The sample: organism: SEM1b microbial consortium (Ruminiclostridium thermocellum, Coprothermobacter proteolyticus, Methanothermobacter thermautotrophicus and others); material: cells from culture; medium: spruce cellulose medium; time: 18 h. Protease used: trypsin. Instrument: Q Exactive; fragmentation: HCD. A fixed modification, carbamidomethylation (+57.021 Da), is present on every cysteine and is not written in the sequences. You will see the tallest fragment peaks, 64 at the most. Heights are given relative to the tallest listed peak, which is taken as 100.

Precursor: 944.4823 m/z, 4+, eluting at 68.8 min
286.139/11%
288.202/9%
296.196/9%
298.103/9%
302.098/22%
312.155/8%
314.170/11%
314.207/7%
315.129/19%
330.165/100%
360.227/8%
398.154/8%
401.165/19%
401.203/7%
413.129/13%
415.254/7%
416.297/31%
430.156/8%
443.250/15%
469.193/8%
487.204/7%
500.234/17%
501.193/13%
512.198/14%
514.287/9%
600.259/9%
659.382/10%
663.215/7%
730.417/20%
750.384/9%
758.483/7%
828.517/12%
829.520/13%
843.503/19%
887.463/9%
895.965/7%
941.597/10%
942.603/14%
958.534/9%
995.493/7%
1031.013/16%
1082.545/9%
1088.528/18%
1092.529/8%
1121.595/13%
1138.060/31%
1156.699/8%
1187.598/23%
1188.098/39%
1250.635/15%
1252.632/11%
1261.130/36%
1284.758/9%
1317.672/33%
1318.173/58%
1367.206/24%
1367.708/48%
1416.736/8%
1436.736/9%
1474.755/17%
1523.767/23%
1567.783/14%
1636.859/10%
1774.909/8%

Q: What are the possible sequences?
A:
- SLEIAQDADVVLFVVDASEHLSSVEYDIAQDLRK	99%

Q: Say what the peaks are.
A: 286.139 -> internal ADV | 302.098 -> internal DAD | 312.155 -> b3-H2O | 314.170 -> internal EIA | 315.129 -> internal AQD | 330.165 -> b3 | 360.227 -> internal VLF | 401.165 -> internal DADV | 415.254 -> a4 | 416.297 -> y3 | 430.156 -> internal QDAD | 443.250 -> b4 | 514.287 -> b5 | 659.382 -> y5 | 730.417 -> y6 | 843.503 -> y7 | 887.463 -> y15 2+ | 958.534 -> y8 | 995.493 -> y17 2+ | 1031.013 -> y18 2+ | 1088.528 -> y19 2+ | 1121.595 -> y9 | 1138.060 -> y20 2+ | 1187.598 -> y21 2+ | 1188.098 -> y21 2+ M+1 | 1250.635 -> y10 | 1261.130 -> y22 2+ | 1317.672 -> y23 2+ | 1318.173 -> y23 2+ M+1 | 1367.206 -> y24 2+ | 1367.708 -> y24 2+ M+1 | 1416.736 -> y25 2+ | 1436.736 -> y12 | 1523.767 -> y13 | 1636.859 -> y14

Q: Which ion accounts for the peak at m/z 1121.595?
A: The signal at m/z 1121.595 is annotated y9: the last 9 residues (YDIAQDLRK), charge 1+.

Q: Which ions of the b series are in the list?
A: b3, b4 and b5.